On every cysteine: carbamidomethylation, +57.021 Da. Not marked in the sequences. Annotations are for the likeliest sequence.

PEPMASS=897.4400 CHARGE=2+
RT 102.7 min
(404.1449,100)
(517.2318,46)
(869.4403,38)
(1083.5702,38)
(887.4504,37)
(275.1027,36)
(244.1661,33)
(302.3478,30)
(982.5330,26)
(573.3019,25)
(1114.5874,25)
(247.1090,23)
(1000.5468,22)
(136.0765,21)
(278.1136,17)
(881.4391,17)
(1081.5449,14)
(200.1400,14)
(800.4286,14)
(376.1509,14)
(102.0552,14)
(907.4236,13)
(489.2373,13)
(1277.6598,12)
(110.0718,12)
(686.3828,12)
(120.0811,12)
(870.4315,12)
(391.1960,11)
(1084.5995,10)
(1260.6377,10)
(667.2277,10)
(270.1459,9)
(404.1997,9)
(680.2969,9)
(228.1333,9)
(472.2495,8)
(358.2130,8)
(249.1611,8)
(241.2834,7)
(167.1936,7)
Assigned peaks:
mz,ion
244.1661,y2
358.2130,y3
472.2495,y4
573.3019,y5
686.3828,y6
800.4286,y7
887.4504,y8
1000.5468,y9
1114.5874,y10
1277.6598,y11
275.1027,b2
404.1449,b3
517.2318,b4
680.2969,b5
907.4236,b7
869.4403,y8-H2O
870.4315,y8-NH3
982.5330,y9-H2O
1260.6377,y11-NH3
247.1090,a2
376.1509,a3
489.2373,a4
200.1400,NL-CO internal
228.1333,NL internal
278.1136,YN internal
391.1960,LYN internal
102.0552,imm(E)
136.0765,imm(Y)
Proposed peptides:
- (pyro)-QYELYNLSNLTNNPK: near certain
Formula: C80H120N20O27
Precursor mass error: +1.3 ppm
Matched intensity: 77%
Cleavages seen: 12 of 14
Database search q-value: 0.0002
Organism: Saccharomyces cerevisiae
Measured neutral mass: 1792.865 Da

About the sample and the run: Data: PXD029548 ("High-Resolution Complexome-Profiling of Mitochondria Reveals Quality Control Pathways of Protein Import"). The sample was taken from Saccharomyces cerevisiae. Mitochondria (1 mg) isolated by differential centrifugation, solubilised in 1% digitonin, separated by blue native gradient PAGE, cryo-sliced (300 µm); slices digested and analysed by LC-MS/MS on an Orbitrap Exploris 480. Sample conditions: material: isolated mitochondria; extract: digitonin-solubilised protein complexes, blue native gel slice; fraction: gel slice 113. Digestion protease: trypsin. Source instrument: Orbitrap Exploris 480.